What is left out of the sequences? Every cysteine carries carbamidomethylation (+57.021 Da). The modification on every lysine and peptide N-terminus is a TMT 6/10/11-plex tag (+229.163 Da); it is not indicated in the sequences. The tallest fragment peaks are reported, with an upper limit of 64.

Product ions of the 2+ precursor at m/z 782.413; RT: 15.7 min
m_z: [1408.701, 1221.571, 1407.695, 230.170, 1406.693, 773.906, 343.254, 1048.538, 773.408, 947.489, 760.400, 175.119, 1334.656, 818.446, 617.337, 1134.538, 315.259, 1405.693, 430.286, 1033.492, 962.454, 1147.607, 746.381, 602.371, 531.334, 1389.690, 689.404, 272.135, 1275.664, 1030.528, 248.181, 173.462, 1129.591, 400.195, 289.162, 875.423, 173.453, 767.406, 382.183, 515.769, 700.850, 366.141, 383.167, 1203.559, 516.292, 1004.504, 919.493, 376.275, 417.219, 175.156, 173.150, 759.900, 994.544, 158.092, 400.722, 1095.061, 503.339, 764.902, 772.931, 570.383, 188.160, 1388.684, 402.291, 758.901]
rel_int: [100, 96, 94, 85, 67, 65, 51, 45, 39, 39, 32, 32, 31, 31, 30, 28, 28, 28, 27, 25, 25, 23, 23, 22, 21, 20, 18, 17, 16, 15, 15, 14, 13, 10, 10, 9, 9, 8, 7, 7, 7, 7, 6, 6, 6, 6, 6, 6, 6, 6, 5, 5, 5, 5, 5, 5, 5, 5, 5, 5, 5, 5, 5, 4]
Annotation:
158.092,y1-NH3
175.119,y1
230.170,cleaved tag
272.135,y2-NH3
289.162,y2
315.259,a1
343.254,b1
400.195,y3-NH3
402.291,a2
417.219,y3
430.286,b2
503.339,a3
516.292,y4
531.334,b3
602.371,b4
617.337,y5
689.404,b5
746.381,y6
773.408,precursor-H2O++
773.906,precursor-NH3++
818.446,b6
875.423,y7
919.493,a7
947.489,b7
962.454,y8
1030.528,b8-H2O
1033.492,y9
1048.538,b8
1129.591,b9-H2O
1134.538,y10
1147.607,b9
1203.559,y11-H2O
1221.571,y11
1275.664,b10
First choice: LSTASEETVQNR - very strong, 99%
Mods: only the fixed ones; Molecular formula: C61[13C]4H111N18[15N]O25; Theoretical neutral mass: 1562.8103 Da; Explained intensity: 63%; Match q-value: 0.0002; Source protein: WD repeat-containing protein 62 (WDR62, O43379); Protein positions: 48-59; Precursor neutral mass: 1562.811 Da; Order taken from the database: none

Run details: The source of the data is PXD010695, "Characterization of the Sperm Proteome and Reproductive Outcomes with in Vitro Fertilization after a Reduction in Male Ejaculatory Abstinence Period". This one is from Homo sapiens. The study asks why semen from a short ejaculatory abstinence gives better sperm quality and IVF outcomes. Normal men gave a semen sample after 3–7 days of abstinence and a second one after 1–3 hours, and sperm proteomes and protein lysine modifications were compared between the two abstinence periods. Protein cleavage by trypsin. The mass spectrometer used was Orbitrap Fusion, with HCD as the fragmentation method.